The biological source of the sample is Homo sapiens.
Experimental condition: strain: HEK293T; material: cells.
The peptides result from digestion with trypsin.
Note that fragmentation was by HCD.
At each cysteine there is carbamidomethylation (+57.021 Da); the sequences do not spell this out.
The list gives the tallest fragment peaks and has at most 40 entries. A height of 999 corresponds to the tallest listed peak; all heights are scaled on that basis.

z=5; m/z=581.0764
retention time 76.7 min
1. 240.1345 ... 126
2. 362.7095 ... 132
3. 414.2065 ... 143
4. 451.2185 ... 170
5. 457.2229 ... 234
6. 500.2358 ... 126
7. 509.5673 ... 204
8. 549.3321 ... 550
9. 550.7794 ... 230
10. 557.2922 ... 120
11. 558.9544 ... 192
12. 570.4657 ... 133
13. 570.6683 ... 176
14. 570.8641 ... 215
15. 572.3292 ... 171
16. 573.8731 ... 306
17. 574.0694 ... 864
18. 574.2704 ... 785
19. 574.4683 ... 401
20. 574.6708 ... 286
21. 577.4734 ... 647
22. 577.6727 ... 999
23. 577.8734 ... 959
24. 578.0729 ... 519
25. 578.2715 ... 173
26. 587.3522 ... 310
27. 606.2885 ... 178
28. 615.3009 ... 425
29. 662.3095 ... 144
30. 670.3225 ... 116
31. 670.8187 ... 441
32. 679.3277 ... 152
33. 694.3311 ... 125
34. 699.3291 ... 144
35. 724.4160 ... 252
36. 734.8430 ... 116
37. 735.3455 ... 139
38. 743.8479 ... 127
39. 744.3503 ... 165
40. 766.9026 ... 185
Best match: EKEAEHFKTWEEQEDNFHLQQAK
Assignment confidence: 0.90
Other candidates: n/a
Modifications: none; Formula: C128H185N35O43; Calculated mass: 2900.3365 Da; Precursor mass error: +3.1 ppm; Intensity explained: 53%; Bonds covered: 6 of 22; Taxon: Homo sapiens; Observed mass: 2900.346 Da
Fragment matches: y5 587.3522, y6 724.4160, y6^2+ 362.7095, y10^2+ 615.3009, y11^2+ 679.3277, y12^2+ 743.8479, b9^2+ 550.7794, y10-H2O^2+ 606.2885, y11-H2O^2+ 670.3225, y11-NH3^2+ 670.8187, y12-H2O^2+ 734.8430, y12-NH3^2+ 735.3455, b2-H2O 240.1345, b11-H2O^2+ 699.3291, p-H2O^5+ 577.4734, p-NH3^5+ 577.6727, p-NH3^5+ isotope 577.8734, p-NH3^5+ 2nd isotope 578.0729, p-NH3^5+ 3rd isotope 578.2715, y12^2+ isotope 744.3503